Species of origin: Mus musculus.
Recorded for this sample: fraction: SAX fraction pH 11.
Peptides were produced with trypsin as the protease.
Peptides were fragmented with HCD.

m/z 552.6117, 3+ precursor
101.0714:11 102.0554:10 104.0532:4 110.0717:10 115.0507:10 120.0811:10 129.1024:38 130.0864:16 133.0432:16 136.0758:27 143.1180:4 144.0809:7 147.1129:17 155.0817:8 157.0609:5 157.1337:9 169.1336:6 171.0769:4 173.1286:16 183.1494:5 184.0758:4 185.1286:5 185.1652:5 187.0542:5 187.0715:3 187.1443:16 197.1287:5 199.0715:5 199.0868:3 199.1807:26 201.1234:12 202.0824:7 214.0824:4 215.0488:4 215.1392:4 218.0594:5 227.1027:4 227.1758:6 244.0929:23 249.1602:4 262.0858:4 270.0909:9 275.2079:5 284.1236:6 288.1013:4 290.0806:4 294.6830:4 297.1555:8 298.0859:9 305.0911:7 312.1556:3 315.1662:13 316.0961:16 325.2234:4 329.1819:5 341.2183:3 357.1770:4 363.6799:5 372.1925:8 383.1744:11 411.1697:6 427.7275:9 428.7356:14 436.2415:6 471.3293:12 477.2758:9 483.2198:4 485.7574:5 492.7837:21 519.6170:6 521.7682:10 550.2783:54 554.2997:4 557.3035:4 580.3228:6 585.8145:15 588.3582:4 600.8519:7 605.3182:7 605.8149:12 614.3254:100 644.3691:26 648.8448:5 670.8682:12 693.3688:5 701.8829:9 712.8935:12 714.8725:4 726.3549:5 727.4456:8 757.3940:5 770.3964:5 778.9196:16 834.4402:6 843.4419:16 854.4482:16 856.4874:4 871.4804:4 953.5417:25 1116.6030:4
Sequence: C(pyrocam)ATLGGELPGERREK
Match probability: 75%
Neutral mass: 1654.813 Da
Ion assignments: 147.1129 [y1]; 588.3582 [y4]; 294.6830 [y4 2+]; 871.4804 [y7]; 436.2415 [y7 2+]; 492.7837 [y8 2+]; 557.3035 [y9 2+]; 585.8145 [y10 2+]; 614.3254 [y11 2+]; 670.8682 [y12 2+]; 215.0488 [b2]; 316.0961 [b3]; 129.1024 [y1-H2O]; 130.0864 [y1-NH3]; 757.3940 [y6-NH3]; 854.4482 [y7-NH3]; 427.7275 [y7-NH3 2+]; 605.3182 [y11-H2O 2+]; 605.8149 [y11-NH3 2+]; 298.0859 [b3-H2O]; 411.1697 [b4-H2O]; 187.0542 [a2]; 288.1013 [a3]; 244.0929 [int GGE]; 284.1236 [int PGE]; 329.1819 [int TLGG]; 357.1770 [int LGGE]; 102.0554 [E immonium]